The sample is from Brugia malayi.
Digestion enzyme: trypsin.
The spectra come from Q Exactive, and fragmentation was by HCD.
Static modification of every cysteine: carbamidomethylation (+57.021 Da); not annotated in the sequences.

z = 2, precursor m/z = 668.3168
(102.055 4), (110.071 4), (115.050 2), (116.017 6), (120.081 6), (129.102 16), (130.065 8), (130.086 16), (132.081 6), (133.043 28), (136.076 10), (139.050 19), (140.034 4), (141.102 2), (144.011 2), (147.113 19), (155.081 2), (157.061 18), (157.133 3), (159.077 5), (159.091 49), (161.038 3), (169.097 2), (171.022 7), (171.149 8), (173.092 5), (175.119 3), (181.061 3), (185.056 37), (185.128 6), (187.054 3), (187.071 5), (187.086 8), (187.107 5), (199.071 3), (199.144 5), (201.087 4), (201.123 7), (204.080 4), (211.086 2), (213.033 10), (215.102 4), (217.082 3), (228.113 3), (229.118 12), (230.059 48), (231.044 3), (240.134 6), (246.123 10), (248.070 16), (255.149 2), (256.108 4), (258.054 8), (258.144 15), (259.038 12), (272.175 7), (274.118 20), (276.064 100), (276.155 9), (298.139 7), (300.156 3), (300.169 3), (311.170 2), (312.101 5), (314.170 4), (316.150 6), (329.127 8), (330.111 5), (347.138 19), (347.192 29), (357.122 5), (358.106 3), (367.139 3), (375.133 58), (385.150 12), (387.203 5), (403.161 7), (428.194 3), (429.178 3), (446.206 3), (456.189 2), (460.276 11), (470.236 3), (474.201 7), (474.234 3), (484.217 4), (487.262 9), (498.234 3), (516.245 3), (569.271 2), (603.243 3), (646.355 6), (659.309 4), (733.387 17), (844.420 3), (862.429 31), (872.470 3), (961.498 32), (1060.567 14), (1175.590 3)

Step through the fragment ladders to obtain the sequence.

The precursor appears at m/z 668.3168 with charge 2+; its neutral mass is 1334.619 Da.

Stepping through the y ions from the C-terminus, beginning from water plus a proton (19.018):
y1 147.113: +128.095 = K
y2 276.155: +129.042 = E
y3 347.192: +71.037 = A
y4 460.276: +113.084 = L/I
y5 646.355: +186.079 = W
y6 733.387: +87.032 = S
y7 862.429: +129.042 = E
y8 961.498: +99.069 = V
y9 1060.567: +99.069 = V
y10 1175.590: +115.023 = D
Step from the last y ion to MH+: 160.04 = C(+57.02)

b series, read from the N-terminus, beginning at a proton (1.007):
b2 276.064: +275.057 = a mass that would fit C(+57.02) + D
b3 375.133: +99.069 = V
b4 474.201: +99.068 = V
b5 603.243: +129.042 = E

The peptide matched here is CDVVESWIAEK; its mass is calculated as 1334.618 Da. The mass differences alone cannot distinguish L from I.

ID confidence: firm, 99%
Assigned peaks:
102.055 imm. E
129.102 y1-H2O
130.086 y1-NH3
133.043 a1
147.113 y1
157.133 internal-IA-CO
159.091 imm. W
171.149 internal-VV-CO
173.092 internal-AE-CO
185.128 internal-IA
187.107 internal-DV-CO
199.071 internal-ES-H2O
199.144 internal-VV
201.087 internal-AE
201.123 internal-VE-CO
215.102 internal-DV
217.082 internal-ES
229.118 internal-VE
246.123 internal-SW-CO
248.070 a2
256.108 internal-SW-H2O
258.054 b2-H2O
258.144 y2-H2O
272.175 internal-WI-CO
274.118 internal-SW
276.064 b2
276.155 y2
298.139 internal-VES-H2O
300.169 internal-WI
314.170 internal-DVV
316.150 internal-VES
347.138 a3
347.192 y3
357.122 b3-H2O
375.133 b3
385.150 internal-ESW-H2O
387.203 internal-SWI
403.161 internal-ESW
446.206 a4
456.189 b4-H2O
460.276 y4
474.201 b4
516.245 internal-ESWI
603.243 b5
646.355 y5
659.309 precursor-H2O 2+
733.387 y6
844.420 y7-H2O
862.429 y7
961.498 y8
1060.567 y9
1175.590 y10